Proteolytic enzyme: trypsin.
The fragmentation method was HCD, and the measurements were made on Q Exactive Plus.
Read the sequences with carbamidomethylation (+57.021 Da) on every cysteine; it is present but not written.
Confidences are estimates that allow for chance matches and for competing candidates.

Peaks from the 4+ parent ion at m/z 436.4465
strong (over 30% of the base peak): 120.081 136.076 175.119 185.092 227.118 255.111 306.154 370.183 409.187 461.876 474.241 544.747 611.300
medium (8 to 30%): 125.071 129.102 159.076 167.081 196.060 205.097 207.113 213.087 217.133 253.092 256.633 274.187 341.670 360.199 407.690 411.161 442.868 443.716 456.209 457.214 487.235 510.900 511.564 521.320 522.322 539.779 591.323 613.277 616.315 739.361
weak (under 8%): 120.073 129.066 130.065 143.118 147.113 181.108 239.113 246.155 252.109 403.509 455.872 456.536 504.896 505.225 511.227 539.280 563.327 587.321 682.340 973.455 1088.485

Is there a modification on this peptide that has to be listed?
No, nothing to report.

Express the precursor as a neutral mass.
1741.757 Da; that is (m/z − 1.00728) times 4.

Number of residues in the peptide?
16 amino acid residues.

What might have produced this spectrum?
DPFGTHDSFGAHNNAR - 99%

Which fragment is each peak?
175.119	y1
246.155	y2
360.199	y3
474.241	y4
611.300	y5
306.154	y5²⁺
682.340	y6
341.670	y6²⁺
739.361	y7
370.183	y7²⁺
443.716	y8²⁺
973.455	y9
487.235	y9²⁺
1088.485	y10
544.747	y10²⁺
613.277	y11²⁺
409.187	y11³⁺
442.868	y12³⁺
461.876	y13³⁺
510.900	y14³⁺
407.690	y15⁴⁺
213.087	b2
457.214	y4-NH3
185.092	a2
129.066	internal GA
159.076	internal GT
205.097	internal FG
239.113	internal TH
252.109	internal HN
253.092	internal HD
411.161	internal GTHD
120.081	imm F